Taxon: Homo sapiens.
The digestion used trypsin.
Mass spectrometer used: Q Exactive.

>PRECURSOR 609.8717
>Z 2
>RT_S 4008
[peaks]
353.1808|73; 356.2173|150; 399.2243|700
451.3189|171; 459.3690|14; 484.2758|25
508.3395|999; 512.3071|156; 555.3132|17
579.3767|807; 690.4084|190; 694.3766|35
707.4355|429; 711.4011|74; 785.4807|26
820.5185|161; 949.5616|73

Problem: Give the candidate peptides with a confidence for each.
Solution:
1) ALDVIQAGK[TMTpro] (prob. 99%)

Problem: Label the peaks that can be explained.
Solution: 399.22 -> b4 | 451.32 -> y1 | 508.34 -> y2 | 512.31 -> b5 | 579.38 -> y3 | 690.41 -> y4-17 | 694.38 -> b7-17 | 707.44 -> y4 | 711.40 -> b7 | 820.52 -> y5